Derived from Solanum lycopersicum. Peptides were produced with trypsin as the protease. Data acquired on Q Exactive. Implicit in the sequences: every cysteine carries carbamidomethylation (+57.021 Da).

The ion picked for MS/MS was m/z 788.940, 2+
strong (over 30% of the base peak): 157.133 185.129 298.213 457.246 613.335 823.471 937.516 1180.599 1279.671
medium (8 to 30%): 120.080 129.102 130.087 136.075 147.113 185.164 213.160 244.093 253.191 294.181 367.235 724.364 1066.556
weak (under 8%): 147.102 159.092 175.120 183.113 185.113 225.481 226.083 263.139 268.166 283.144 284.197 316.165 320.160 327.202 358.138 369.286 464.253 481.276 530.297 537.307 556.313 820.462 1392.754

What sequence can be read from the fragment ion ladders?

Precursor: m/z 788.940; charge: 2+; neutral mass: 1575.865 Da.

y ions: C-terminus first, starting mass water plus a proton (19.018):
y1 147.113: +128.095 = K
y2 294.181: +147.068 = F
y3 457.246: +163.065 = Y
y4 556.313: +99.067 = V
y5 613.335: +57.022 = G
y7 823.471: +210.136 = a gap that may be L/I + P (this step gives no order)
y8 937.516: +114.045 = N
y9 1066.556: +129.040 = E
y10 1180.599: +114.043 = N
y11 1279.671: +99.072 = V
y12 1392.754: +113.083 = L/I
Last y -> MH+ (whole peptide): 184.12 = a gap that may be A + L/I (this step gives no order)

From the N-terminus, the b series, with one proton (1.007) as its origin:
b2 185.129: +184.122 = a gap that may be A + L/I (this step gives no order)
b3 298.213: +113.084 = L/I

Reading, N- to C-terminus: [gap 184.122]LVNEN[gap 210.136]GVYFK (unresolved stretches are given as masses). I and L are not distinguished.

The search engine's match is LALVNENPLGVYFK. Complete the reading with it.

Gap 184.122 -> LA (184.121)
Gap 210.136 -> PL (210.137)
Total: 1575.866 Da calculated, 1575.865 Da from the precursor.

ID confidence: 99%
Identified fragments:
ion	m/z
Imm-F	120.080
y1-H2O	129.102
y1-NH3	130.087
Imm-Y	136.075
y1	147.113
a2	157.133
b2	185.129
int(LV-CO)	185.164
int(LV)	213.160
int(NE-H2O)	226.083
int(NE)	244.093
int(VY)	263.139
int(PLG)	268.166
int(ALV)	284.197
y2	294.181
b3	298.213
int(GVY)	320.160
int(LVN)	327.202
int(NEN)	358.138
int(PLGV)	367.235
y3	457.246
int(PLGVY)	530.297
y4	556.313
y5	613.335
y7	823.471
y8	937.516
y9	1066.556
y10	1180.599
y11	1279.671
y12	1392.754